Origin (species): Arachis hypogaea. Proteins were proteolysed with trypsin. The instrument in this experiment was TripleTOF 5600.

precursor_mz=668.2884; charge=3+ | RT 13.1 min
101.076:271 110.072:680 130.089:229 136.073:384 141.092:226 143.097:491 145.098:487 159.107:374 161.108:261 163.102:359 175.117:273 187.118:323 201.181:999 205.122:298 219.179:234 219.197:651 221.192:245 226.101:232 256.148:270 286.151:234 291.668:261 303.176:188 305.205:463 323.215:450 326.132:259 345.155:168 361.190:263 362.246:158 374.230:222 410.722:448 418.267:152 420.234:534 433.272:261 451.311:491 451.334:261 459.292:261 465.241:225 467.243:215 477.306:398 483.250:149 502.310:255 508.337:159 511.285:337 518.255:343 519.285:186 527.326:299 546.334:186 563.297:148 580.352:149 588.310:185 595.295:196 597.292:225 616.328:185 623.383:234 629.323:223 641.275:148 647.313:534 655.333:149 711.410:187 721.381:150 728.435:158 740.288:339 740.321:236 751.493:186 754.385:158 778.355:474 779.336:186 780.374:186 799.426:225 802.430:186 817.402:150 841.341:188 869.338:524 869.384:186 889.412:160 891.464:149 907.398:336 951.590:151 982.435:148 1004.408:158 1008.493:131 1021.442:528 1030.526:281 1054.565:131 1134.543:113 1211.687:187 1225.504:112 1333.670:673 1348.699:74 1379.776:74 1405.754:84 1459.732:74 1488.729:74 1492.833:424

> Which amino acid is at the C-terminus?
Arginine, i.e. R.

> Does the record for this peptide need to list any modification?
Yes, it carries an iTRAQ 8-plex tag on the N-terminus, carbamidomethylation on C1 and carbamidomethylation on C2.

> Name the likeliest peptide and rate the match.
(+304.21)-C(+57.02)C(+57.02)DELNEMENTQR
Estimated probability: 0.99
Lower-ranked matches: none close

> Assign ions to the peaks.
175.117 -> y1+, 286.151 -> y2-NH3+, 303.176 -> y2+, 465.241 -> b1+, 647.313 -> y5+, 740.288 -> b3+, 778.355 -> y6+, 869.338 -> b4+, 907.398 -> y7+, 982.435 -> b5+, 1004.408 -> y8-NH3+, 1021.442 -> y8+, 1134.543 -> y9+, 1225.504 -> b7+

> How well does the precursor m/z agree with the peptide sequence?
Calculated m/z: 668.2905; error: -3.2 ppm.

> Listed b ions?
b1, b3, b4, b5 and b7.

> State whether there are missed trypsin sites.
No site was missed.